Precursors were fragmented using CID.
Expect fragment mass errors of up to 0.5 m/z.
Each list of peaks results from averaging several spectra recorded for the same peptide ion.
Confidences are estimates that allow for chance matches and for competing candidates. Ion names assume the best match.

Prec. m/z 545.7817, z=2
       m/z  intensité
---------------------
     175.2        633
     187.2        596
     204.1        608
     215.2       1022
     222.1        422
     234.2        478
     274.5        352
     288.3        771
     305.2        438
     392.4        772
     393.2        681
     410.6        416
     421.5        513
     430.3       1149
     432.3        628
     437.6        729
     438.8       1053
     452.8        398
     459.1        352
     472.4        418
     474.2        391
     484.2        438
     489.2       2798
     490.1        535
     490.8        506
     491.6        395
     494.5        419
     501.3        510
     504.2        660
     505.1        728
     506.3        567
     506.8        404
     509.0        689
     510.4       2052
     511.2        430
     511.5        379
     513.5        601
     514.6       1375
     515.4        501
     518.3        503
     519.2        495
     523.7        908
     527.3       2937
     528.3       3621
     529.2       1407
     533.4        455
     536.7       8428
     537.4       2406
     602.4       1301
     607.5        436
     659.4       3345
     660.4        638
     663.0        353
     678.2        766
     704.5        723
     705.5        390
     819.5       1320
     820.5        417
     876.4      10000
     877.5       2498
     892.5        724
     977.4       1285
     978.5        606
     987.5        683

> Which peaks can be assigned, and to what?
234.2 y2+ +SK
305.2 y3+ +A
602.4 y6+ +PLS
659.4 y7+ +G
819.5 y8+ +C(+57.02)
876.4 y9+ +G
438.8 y9++
977.4 y10+ +T
215.2 b2+ +IT
432.3 b4+ +GC(+57.02)
489.2 b5+ +G
187.2 a2+
536.7 precursor-H2O++
490.1 b5+ iso1
660.4 y7+ iso1
820.5 y8+ iso1
877.5 y9+ iso1
978.5 y10+ iso1

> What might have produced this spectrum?
ITGC(+57.02)GPLSASK
Confidence in the match: 99%

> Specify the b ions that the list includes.
b2, b4 and b5.

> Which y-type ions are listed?
y2, y3, y6, y7, y8, y9 and y10.

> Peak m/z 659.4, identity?
The peak at m/z 659.4 is y7+: the last 7 residues (GPLSASK), charge 1+.

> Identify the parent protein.
Prolyl 3,4-dihydroxylase ofd1 (ofd1, Q11120), residues 115 to 125.